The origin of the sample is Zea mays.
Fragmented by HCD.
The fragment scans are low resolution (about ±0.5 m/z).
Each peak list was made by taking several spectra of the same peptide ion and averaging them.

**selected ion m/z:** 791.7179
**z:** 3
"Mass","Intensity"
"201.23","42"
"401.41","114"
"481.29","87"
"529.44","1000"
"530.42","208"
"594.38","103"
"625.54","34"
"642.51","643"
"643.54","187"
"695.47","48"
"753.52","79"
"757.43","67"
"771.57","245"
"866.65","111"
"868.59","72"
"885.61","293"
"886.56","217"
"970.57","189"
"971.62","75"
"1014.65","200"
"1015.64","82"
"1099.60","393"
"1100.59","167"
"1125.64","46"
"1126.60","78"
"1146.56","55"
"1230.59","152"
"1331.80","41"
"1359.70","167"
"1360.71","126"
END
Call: NVDLDHLYEMEENEIGALIR
Probability correct: 90%
Bond coverage: 9 of 19
Ions assigned:
| m/z | ion |
|---|---|
| 529.44 | y_5+ |
| 642.51 | y_6+ |
| 1099.60 | b_9+ |
| 885.61 | y_8+ |
| 771.57 | y_7+ |
| 530.42 | y_5+ M+1 |
| 1014.65 | y_9+ |
| 970.57 | b_8+ |
| 643.54 | y_6+ M+1 |
| 1100.59 | b_9+ M+1 |
| 1359.70 | b_11+ |
| 1230.59 | b_10+ |
| 1360.71 | b_11+ M+1 |
| 401.41 | y_3+ |
| 866.65 | b_14++ |
| 1015.64 | y_9+ M+1 |
| 753.52 | y_7-H2O+ |
| 1126.60 | y_10-NH3+ |
| 971.62 | b_8+ M+1 |
| 868.59 | y_8-NH3+ |
| 1125.64 | y_10-H2O+ |
| 201.23 | y_3++ |
| 625.54 | y_6-NH3+ |